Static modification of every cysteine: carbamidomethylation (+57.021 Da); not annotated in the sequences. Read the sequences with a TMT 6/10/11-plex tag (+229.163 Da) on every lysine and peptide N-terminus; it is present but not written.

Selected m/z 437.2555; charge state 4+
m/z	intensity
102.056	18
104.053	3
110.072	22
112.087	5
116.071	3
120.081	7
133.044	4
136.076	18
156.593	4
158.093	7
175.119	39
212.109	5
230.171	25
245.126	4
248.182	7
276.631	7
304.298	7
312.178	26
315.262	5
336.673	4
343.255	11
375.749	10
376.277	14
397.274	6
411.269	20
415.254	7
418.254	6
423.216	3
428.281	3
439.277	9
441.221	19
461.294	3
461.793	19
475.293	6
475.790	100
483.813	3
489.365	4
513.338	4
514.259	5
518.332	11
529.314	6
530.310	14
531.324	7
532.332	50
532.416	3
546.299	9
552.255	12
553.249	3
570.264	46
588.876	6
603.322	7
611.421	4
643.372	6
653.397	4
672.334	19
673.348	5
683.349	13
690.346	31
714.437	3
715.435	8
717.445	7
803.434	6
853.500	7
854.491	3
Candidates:
#1 KYAELLEEHR [99%]
Calculated mass: 1744.9878 Da; Matched intensity: 60%; Observed mass: 1744.993 Da; Order taken from the database: K1-Y2
What each peak is:
175.119 → y1+
312.178 → y2+
156.593 → y2++
441.221 → y3+
570.264 → y4+
683.349 → y5+
375.749 → b2++
411.269 → b3++
475.790 → b4++
532.332 → b5++
588.876 → b6++
653.397 → b7++
158.093 → y1-NH3+
212.109 → y3-H2O++
552.255 → y4-H2O+
276.631 → y4-H2O++
102.056 → imm(E)
110.072 → imm(H)
112.087 → imm(R-NH3)
136.076 → imm(Y)
230.171 → whole tag

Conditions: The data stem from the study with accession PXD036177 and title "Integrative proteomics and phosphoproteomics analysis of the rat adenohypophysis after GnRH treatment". The sample originates from Rattus norvegicus. Sample conditions: material: adenohypophysis; multiplexed conditions: negative control and GnRH (gonadorelin) treated. Enzymatic digestion was performed using trypsin. The instrument was Q Exactive HF, and the fragmentation method was HCD.